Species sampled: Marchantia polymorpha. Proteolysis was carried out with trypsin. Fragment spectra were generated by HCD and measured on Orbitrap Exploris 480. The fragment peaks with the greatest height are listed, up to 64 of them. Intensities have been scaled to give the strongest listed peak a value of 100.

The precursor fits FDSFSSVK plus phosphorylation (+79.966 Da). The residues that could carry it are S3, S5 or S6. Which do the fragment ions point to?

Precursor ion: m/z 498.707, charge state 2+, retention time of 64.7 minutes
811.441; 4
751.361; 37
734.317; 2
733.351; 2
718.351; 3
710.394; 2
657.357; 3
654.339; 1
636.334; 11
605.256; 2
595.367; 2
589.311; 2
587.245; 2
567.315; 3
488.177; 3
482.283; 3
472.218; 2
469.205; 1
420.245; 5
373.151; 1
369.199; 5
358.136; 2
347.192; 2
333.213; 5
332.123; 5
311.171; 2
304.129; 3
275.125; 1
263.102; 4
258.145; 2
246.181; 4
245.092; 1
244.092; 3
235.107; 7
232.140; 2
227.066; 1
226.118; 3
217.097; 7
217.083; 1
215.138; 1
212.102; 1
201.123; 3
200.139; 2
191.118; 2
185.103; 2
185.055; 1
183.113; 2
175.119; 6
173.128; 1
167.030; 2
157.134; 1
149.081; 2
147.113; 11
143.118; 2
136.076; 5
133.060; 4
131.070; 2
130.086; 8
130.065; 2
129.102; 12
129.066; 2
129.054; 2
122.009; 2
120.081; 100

The modification resides on S3; written in full, FDS[Phospho]FSSVK. Evidence: y4 at 420.245 and y5 at 567.315. Fits S3. Does not fit S5. S3 accounts for y3 at 333.213, y4 at 420.245 and y5 at 567.315, which S6 cannot do.

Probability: 99%
Explained peaks:
- 120.081: imm F
- 129.102: y1-H2O
- 130.086: y1-NH3
- 147.113: y1
- 235.107: a2
- 245.092: b2-H2O
- 246.181: y2
- 263.102: b2
- 332.123: b3-H3PO4
- 333.213: y3
- 420.245: y4
- 567.315: y5
- 636.334: y6-H3PO4
- 734.317: y6
- 751.361: y7-H3PO4